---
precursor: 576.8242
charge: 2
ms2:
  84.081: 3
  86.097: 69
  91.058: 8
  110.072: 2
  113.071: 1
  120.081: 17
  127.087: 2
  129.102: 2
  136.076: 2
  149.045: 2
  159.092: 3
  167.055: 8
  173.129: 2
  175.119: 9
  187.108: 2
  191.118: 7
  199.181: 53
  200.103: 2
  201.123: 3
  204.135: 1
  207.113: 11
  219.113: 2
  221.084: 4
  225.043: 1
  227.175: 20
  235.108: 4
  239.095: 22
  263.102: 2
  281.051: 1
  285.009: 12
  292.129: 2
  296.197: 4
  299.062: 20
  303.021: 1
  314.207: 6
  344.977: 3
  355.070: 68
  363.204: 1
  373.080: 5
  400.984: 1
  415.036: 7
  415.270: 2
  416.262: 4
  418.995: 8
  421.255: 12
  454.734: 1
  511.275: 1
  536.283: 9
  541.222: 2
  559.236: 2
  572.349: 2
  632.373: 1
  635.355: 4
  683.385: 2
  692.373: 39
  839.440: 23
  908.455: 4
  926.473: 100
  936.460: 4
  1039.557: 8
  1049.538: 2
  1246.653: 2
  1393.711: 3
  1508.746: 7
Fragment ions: 175.119 (y_1 +R), 421.255 (y_3 +FV), 536.283 (y_4 +D), 635.355 (y_5 +V), 692.373 (y_6 +G), 839.440 (y_7 +F), 926.473 (y_8 +S), 1039.557 (y_9 +L), 227.175 (b_2 +LL), 314.207 (b_3 +S), 908.455 (y_8-H2O), 454.734 (y_8-H2O++), 511.275 (y_9-H2O++), 296.197 (b_3-H2O), 199.181 (a_2), 173.129 (LS-CO internal), 201.123 (LS internal), 207.113 (SF-CO internal), 235.108 (SF internal), 263.102 (DF internal), 292.129 (SFG internal), 86.097 (imm(L/I)), 120.081 (imm(F))
Candidates, best first: {"LLSFGVDFVR": "high"}
Mods: none | Formula: C55H85N13O14 | Matched intensity: 63% | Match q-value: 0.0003 | Organism: Pseudomonas aeruginosa | Neutral mass: 1151.634 Da | Residues the ladder does not order: F8-V9

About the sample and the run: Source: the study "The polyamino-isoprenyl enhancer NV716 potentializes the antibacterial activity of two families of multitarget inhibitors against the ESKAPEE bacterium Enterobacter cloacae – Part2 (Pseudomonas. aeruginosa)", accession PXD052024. This one is from Pseudomonas aeruginosa BWHPSA046. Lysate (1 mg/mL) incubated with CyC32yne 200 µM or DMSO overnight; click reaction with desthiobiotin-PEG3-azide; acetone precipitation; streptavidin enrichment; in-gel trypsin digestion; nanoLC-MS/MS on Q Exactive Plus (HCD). Sample details: strain: PAO1; material: total cell lysate; extract: streptavidin enrichment of desthiobiotin-clicked proteins. Protease for the digest: trypsin. Spectra from Q Exactive Plus. Fragments with a clear isotope pattern were recalculated as singly charged ions.